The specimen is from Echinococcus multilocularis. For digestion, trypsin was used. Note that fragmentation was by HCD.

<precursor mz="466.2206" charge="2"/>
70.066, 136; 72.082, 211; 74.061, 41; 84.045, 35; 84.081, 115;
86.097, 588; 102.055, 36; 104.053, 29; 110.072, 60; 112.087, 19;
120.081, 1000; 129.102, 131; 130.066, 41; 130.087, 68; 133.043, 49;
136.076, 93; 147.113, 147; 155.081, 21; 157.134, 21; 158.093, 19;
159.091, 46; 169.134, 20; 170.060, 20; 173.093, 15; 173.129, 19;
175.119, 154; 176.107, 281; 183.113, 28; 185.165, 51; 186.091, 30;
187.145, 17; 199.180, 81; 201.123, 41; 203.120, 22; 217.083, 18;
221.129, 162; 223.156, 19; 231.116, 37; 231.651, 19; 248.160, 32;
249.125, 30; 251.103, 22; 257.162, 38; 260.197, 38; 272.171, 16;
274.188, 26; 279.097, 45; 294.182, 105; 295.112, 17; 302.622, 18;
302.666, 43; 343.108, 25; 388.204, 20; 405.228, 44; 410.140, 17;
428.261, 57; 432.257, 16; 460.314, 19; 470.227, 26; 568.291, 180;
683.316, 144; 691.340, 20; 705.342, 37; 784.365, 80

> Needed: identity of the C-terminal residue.
Arginine (R).

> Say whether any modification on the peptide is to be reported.
Negative.

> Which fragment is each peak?
y1 +R 175.119, y2 +V 274.188, y3 +M 405.228, y4 +Y 568.291, y5 +D 683.316, y6 +T 784.365, b2 +FT 249.125, y1-NH3 158.093, y2-NH3 257.162, y3-NH3 388.204, b2-H2O 231.116, a2 221.129, internal-TD 217.083, internal-DY-CO 251.103, internal-DY 279.097, internal-YM 295.112, internal-DYM 410.140, V immonium 72.082, T immonium 74.061, M immonium 104.053, R-NH3 immonium 112.087, F immonium 120.081, Y immonium 136.076

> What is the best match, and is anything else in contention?
FTDYMVR - 0.99

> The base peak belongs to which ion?
At m/z 120.081: F immonium, corresponding to the immonium ion of phenylalanine.

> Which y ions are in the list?
y1, y2, y3, y4, y5 and y6.

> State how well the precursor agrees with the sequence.
The error is -0.3 ppm relative to the theoretical m/z of 466.2207.